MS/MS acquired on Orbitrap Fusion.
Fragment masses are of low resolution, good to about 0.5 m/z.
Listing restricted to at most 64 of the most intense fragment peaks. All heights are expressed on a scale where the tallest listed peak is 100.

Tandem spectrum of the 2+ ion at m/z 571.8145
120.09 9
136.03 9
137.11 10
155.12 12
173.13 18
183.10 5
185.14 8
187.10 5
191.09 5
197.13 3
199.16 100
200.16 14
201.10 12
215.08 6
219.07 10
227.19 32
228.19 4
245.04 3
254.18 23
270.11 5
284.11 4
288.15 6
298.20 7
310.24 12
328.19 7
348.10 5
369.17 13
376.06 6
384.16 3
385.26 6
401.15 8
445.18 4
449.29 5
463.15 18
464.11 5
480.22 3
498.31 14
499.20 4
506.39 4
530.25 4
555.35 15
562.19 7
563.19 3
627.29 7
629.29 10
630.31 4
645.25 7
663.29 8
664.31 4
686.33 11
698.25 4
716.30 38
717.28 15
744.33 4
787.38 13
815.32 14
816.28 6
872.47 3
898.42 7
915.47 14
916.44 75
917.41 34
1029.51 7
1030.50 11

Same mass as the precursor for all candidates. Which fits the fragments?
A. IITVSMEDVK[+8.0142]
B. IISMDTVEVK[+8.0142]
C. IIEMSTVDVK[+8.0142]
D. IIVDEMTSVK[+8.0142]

A, peptide IITVSMEDVK[+8.0142]. Count of matched b and y ions: 12 for A, 7 for B, 7 for C and 5 for D.

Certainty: secure
Peak labels: 155.12 -> y1+ +K[+8.0142] | 254.18 -> y2+ +V | 369.17 -> y3+ +D | 498.31 -> y4+ +E | 629.29 -> y5+ +M | 716.30 -> y6+ +S | 815.32 -> y7+ +V | 916.44 -> y8+ +T | 1029.51 -> y9+ +I | 227.19 -> b2+ +II | 328.19 -> b3+ +T | 645.25 -> b6+ +VSM | 137.11 -> y1-H2O+ | 480.22 -> y4-H2O+ | 698.25 -> y6-H2O+ | 898.42 -> y8-H2O+ | 310.24 -> b3-H2O+ | 627.29 -> b6-H2O+ | 199.16 -> a2+ | 499.20 -> y4+ M+1 | 630.31 -> y5+ M+1 | 717.28 -> y6+ M+1 | 816.28 -> y7+ M+1 | 917.41 -> y8+ M+1